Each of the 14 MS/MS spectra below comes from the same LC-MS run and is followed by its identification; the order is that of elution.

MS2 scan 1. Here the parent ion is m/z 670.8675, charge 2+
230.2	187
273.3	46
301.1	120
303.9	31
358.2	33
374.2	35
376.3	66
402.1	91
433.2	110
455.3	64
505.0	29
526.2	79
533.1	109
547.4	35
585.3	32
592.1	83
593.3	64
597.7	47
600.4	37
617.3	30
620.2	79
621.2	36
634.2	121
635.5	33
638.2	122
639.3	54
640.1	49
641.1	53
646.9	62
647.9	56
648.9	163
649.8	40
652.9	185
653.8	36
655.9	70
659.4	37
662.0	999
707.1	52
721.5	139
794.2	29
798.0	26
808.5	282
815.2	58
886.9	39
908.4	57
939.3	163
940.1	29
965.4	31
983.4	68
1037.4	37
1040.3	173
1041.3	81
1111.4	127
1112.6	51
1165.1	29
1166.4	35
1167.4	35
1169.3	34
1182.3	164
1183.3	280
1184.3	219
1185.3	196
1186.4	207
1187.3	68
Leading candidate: [+229.1629]-ATMSSSNGK[+229.1629] - 99%
Ion assignments:
662.0,precursor-H2O^2+
808.5,y6
1040.3,y8
939.3,y7
721.5,y5
634.2,y4
301.1,b1
433.2,y2
533.1,b3
402.1,b2
1041.3,y8 iso1
620.2,b4
376.3,y1
908.4,b7
707.1,b5
621.2,b4 iso1
374.2,a2
547.4,y3
358.2,y1-H2O
965.4,b8
617.3,y4-NH3
794.2,b6
505.0,a3
940.1,y7 iso1

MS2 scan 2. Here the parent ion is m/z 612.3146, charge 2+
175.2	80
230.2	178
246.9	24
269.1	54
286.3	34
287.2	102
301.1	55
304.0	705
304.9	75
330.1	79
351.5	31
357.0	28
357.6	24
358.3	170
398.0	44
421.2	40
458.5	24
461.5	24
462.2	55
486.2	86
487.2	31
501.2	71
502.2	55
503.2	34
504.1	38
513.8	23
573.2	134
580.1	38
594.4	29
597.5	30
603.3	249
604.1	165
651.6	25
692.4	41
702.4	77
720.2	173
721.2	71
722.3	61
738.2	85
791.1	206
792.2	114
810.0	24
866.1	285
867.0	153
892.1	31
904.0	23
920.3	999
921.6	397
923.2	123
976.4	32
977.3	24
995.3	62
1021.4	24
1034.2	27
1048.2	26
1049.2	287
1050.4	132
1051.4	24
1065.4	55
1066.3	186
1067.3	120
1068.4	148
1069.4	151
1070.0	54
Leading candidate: [+229.1629]-QGASFAEER - 99%
Ion assignments:
920.3,b7
304.0,y2
1049.2,b8
866.1,y8
603.3,precursor-H2O^2+
791.1,b6 or y7-H2O
720.2,b5 or y6-H2O
358.3,b1
867.0,y8 iso1
573.2,b4
1050.4,b8 iso1
486.2,b3
738.2,y6
175.2,y1
330.1,a1
702.4,b5-H2O
398.0,b2-NH3
504.1,y4
1021.4,a8

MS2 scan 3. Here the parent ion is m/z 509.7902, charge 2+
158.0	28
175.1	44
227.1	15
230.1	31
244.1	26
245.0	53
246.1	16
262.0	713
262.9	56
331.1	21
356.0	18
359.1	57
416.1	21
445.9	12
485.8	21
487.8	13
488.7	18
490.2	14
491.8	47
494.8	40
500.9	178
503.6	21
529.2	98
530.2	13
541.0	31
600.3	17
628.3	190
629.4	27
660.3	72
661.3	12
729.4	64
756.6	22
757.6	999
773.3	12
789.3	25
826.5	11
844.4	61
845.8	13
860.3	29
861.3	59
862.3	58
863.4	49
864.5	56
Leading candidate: [+229.1629]-EGLVESR - 98%
Ion assignments:
262.0,y2
628.3,b4
500.9,precursor-H2O^2+
529.2,b3
660.3,y6
729.4,a5
844.4,b6
359.1,b1
245.0,y2-NH3
175.1,y1
158.0,y1-NH3
629.4,b4 iso1
244.1,y2-H2O
416.1,b2
331.1,a1
530.2,b3 iso1
661.3,y6 iso1

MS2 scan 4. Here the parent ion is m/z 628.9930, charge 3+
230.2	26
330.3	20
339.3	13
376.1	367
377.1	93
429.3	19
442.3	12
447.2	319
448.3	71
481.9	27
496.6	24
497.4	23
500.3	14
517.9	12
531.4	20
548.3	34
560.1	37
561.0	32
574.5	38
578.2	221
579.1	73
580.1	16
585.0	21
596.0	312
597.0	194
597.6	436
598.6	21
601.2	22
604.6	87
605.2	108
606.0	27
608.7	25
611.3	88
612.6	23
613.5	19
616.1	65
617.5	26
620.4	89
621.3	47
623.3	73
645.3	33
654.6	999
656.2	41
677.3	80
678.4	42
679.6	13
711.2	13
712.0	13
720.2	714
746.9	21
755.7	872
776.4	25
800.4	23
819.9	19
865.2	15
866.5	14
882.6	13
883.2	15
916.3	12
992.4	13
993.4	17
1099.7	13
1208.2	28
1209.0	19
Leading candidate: [+229.1629]-TTESSQESEVMAK[+229.1629] - 99%
Ion assignments:
654.6,b10^2+
755.7,b12^2+
720.2,b11^2+
376.1,y1
447.2,y2
596.0,b9-H2O^2+
578.2,y3
605.2,b9^2+
377.1,y1 iso1
620.4,a4
677.3,y4
579.1,y3 iso1
448.3,y2 iso1
678.4,y4 iso1
645.3,b10-H2O^2+
496.6,b7^2+
992.4,b7

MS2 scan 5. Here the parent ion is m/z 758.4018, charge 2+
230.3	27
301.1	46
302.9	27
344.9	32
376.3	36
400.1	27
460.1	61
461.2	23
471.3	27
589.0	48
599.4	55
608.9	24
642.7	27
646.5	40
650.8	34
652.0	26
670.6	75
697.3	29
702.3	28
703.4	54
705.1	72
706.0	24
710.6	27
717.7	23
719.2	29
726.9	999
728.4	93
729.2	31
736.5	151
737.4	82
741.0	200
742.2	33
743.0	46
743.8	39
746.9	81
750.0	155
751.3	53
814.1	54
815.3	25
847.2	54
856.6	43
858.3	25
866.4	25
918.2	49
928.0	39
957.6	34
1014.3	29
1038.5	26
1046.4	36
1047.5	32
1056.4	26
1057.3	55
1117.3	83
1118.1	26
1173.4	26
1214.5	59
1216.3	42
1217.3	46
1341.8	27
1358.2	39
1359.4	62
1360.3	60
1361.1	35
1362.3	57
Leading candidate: [+229.1629]-DDEIYSTSK[+229.1629] - 90%
Ion assignments:
460.1,b2
847.2,b5-H2O
589.0,b3
344.9,b1
702.3,b4
1056.4,y7
461.2,b2 iso1

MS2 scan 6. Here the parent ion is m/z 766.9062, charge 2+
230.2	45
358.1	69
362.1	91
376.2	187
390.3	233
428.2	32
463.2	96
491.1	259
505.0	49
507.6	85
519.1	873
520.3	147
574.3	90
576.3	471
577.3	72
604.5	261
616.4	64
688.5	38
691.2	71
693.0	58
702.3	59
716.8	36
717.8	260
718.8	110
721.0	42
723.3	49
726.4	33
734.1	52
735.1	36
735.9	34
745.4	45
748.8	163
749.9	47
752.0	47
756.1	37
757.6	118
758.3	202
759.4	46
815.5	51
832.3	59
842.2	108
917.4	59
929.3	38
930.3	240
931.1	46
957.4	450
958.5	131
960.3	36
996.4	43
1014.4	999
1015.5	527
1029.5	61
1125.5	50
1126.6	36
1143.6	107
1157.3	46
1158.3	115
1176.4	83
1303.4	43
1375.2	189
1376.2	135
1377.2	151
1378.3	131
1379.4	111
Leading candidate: [+229.1629]-C[+57.0215]EPPEDISK[+229.1629] - 99%
Ion assignments:
1014.4,y7
519.1,b2
1015.5,y7 iso1
576.3,y3
957.4,b6
491.1,a2
390.3,b1
376.2,y1
958.5,b6 iso1
757.6,precursor-H2O^2+
842.2,b5
1143.6,y8
463.2,y2
362.1,a1
507.6,y7^2+
577.3,y3 iso1
691.2,y4
358.1,y1-H2O
616.4,b3
917.4,y6
1125.5,y8-H2O
1157.3,b8
996.4,y7-H2O
929.3,a6

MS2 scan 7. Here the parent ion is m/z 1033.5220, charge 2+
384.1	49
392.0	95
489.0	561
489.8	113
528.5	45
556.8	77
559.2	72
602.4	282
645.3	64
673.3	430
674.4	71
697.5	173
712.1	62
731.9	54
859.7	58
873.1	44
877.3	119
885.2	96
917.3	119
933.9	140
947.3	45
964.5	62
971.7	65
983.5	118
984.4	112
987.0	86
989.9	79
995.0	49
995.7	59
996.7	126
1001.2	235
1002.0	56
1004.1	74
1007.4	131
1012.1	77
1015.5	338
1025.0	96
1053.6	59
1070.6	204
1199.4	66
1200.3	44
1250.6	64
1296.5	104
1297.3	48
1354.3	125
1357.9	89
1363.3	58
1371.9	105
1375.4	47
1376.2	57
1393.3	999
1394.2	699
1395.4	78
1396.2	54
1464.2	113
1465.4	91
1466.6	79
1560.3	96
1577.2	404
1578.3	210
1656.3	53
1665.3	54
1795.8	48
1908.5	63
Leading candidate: [+229.1629]-SGDLAPPESPSSPGQASPR - 90%
Ion assignments:
1393.3,y14
1394.2,y14 iso1
489.0,b3
673.3,b5
602.4,b4
1070.6,y11
697.5,y14^2+
983.5,y10
489.8,b3 iso1
1296.5,y13
674.4,b5 iso1
1199.4,y12
645.3,a5
712.1,y7
1200.3,y12 iso1

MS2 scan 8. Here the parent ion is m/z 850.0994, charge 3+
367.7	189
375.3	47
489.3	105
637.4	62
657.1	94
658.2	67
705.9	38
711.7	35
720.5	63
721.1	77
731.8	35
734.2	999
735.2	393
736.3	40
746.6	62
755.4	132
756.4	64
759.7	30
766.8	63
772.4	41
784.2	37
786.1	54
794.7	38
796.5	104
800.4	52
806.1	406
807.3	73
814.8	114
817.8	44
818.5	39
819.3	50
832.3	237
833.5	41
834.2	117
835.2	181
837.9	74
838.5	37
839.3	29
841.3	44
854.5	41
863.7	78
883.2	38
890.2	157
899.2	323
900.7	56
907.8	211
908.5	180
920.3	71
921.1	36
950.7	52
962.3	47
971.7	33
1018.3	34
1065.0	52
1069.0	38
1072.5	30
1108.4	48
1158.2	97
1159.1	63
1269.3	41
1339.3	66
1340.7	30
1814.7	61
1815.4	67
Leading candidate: [+229.1629]-TGTPAPVSQAEATSTGEPPPGPGGR - 90%
Ion assignments:
734.2,y8
806.1,b15-H2O^2+
735.2,y8 iso1
899.2,b17-H2O^2+
907.8,b17^2+
367.7,y8^2+
835.2,b7-H2O or b16-NH3^2+
755.4,b14-H2O^2+
834.2,b16-H2O^2+
814.8,b15^2+
489.3,b3
657.1,b5
920.3,y10
637.4,y7
1814.7,b17
1108.4,y12
731.8,y16-H2O^2+
711.7,b13-H2O^2+

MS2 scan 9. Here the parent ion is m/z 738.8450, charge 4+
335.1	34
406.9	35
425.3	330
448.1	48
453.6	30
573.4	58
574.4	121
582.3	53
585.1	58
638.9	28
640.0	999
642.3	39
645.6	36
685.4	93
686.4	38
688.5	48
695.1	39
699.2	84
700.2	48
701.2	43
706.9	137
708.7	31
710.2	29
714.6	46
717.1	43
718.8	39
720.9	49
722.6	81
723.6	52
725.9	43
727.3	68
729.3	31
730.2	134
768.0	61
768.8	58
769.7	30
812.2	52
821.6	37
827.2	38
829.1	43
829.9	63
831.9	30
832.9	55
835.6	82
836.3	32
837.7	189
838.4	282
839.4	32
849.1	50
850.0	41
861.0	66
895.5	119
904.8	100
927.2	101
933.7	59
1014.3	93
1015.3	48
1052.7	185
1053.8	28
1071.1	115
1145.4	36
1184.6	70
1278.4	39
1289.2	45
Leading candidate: [+229.1629]-K[+229.1629]FDGPC[+57.0215]DPC[+57.0215]QGSMSDLNHIC[+57.0215]R - 99%
Ion assignments:
640.0,b7^2+
425.3,b3^2+
837.7,y14^2+
1052.7,y18^2+
895.5,y15^2+ or b12-H2O^2+
1071.1,b15^2+
927.2,y7
904.8,b12^2+
1014.3,y8
699.2,y5
835.6,b18^3+
1184.6,b17^2+
585.1,y4
812.2,y6
700.2,y5 iso1
448.1,y3
1015.3,y8 iso1
1278.4,b7
335.1,y2

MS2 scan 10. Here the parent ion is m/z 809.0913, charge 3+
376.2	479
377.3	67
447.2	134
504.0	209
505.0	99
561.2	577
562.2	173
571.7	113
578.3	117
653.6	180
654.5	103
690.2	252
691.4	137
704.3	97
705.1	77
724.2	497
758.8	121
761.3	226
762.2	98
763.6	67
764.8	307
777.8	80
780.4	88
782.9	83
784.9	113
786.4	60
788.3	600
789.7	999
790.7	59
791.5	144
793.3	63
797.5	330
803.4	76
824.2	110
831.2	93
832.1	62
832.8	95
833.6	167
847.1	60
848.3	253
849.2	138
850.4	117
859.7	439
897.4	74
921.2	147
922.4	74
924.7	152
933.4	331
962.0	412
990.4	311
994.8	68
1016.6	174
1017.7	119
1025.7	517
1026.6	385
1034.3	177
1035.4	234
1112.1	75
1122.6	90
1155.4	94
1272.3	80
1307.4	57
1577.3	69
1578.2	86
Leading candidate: [+229.1629]-GSM[+15.9949]ESLALSNATGLSAEGGAK[+229.1629] - 99%
Ion assignments:
789.7,b14^2+
788.3,y15^2+
561.2,y4
1025.7,b20^2+
376.2,y1
933.4,b17^2+
990.4,b19^2+
848.3,y7
690.2,y5
761.3,y6
504.0,y3 or b3-NH3
653.6,b11^2+
1034.3,b8
562.2,y4 iso1
921.2,b7
849.2,y7 iso1
447.2,y2
762.2,y6 iso1
704.3,b12^2+
832.8,b15^2+
780.4,b14-H2O^2+
922.4,b7 iso1
377.3,y1 iso1

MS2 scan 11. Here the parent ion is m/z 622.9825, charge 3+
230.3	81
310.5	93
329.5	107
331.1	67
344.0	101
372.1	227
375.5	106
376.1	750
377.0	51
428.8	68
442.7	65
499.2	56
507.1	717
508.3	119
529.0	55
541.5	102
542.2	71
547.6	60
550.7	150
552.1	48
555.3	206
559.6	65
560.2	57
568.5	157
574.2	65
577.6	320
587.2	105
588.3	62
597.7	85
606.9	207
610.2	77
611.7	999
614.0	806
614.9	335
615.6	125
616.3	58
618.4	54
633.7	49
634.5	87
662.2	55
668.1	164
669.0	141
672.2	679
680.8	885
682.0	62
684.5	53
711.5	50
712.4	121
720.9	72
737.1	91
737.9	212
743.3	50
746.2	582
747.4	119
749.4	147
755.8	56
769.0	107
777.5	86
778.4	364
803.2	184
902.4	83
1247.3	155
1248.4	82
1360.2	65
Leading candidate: [+42.0106]-SNSNTTQETLEIMK[+229.1629] - 90%
Ion assignments:
680.8,b12^2+
376.1,y1
507.1,y2
746.2,b13^2+
1247.3,b11
550.7,b10-H2O^2+
749.4,y4
508.3,y2 iso1
769.0,y11^2+
310.5,y3^2+
737.1,b13-H2O^2+
1248.4,b11 iso1
331.1,b3
559.6,b10^2+
529.0,b5-NH3
377.0,y1 iso1

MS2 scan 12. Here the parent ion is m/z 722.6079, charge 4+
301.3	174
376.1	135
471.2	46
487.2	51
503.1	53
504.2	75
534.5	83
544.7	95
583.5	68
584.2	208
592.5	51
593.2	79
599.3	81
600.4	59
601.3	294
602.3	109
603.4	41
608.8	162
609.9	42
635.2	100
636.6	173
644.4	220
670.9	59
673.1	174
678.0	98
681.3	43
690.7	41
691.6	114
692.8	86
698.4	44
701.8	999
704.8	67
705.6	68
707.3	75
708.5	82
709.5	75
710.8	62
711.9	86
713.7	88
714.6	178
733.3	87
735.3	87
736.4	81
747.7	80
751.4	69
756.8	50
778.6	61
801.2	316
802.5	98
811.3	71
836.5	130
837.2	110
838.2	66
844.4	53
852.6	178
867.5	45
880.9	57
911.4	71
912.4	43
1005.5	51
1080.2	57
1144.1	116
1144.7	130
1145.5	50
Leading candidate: [+229.1629]-LC[+57.0215]PPDGESVSSELAEENNEPQK[+229.1629] - 90%
Ion assignments:
801.2,b13^2+
601.3,y3
644.4,y9^2+
852.6,y13^2+
636.6,b10^2+
608.8,y8^2+
376.1,y1
836.5,b14^2+
1144.7,y19^2+
1144.1,b19^2+
602.3,y3 iso1
504.2,y2
844.4,y5

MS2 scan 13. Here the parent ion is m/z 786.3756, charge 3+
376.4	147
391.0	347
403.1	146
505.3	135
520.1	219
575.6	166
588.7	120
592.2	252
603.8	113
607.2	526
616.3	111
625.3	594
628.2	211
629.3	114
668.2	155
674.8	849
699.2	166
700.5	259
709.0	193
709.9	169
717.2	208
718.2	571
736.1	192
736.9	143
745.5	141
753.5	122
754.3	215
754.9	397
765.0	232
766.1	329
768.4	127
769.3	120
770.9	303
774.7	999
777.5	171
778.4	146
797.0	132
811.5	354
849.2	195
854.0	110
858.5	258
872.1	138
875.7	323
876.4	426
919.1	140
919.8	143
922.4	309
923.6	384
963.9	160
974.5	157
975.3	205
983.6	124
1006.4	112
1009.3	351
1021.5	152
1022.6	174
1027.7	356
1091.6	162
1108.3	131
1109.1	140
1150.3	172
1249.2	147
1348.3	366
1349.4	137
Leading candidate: [+229.1629]-NNADTLYEVVC[+57.0215]LESESER - 99%
Ion assignments:
674.8,b10^2+
625.3,b9^2+
718.2,y6-H2O
607.2,y5
754.9,b11^2+
1027.7,b16^2+
811.5,b12^2+
1009.3,y8
391.0,y3
875.7,b13^2+
520.1,y4
849.2,y7
736.1,y6
1150.3,b8
1021.5,b7
919.8,b14^2+
505.3,y8^2+
1108.3,y9
616.3,b9-H2O^2+ or a4

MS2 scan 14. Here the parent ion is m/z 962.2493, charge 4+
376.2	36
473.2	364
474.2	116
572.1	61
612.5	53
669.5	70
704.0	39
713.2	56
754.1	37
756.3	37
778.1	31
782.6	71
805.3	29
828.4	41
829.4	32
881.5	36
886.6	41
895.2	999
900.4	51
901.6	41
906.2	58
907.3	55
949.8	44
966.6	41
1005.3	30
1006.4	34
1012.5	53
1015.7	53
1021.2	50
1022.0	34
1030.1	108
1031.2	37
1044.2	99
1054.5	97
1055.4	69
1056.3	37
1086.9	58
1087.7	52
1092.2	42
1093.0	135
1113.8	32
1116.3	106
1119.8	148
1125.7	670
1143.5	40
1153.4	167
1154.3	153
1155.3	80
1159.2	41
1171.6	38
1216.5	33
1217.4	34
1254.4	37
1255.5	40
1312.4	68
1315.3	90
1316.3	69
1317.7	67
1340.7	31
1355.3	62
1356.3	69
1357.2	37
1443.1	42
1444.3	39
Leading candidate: [+229.1629]-FGDDYQVVTTSSSGSGLQPQGPGQGPQQQLVPK[+229.1629] - 90%
Ion assignments:
473.2,y2
1153.4,b8
1154.3,b8 iso1
474.2,y2 iso1
1030.1,b18^2+
1054.5,b7
1055.4,b7 iso1
572.1,y3
1086.9,y19^2+
1159.2,y21^2+
1254.4,b9
376.2,y1

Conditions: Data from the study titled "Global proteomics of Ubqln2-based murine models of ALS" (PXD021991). The study covers Homo sapiens and Mus musculus. Urea lysis, reduction/alkylation, methanol-chloroform precipitation, LysC/trypsin digestion, TMT10-plex labelling, basic-pH reversed-phase fractionation (12 fractions), nanoLC C18 with SPS-MS3 on an Orbitrap Fusion. Conditions of this sample: material: hippocampus; tmt channels: Ubqln2 knockout and wild type littermates mixed; method: TMT10-plex SPS-MS3, Orbitrap Fusion; fraction: 7. The protease used was trypsin. Peptides were fragmented with CID. Expect fragment mass errors of up to 0.5 m/z.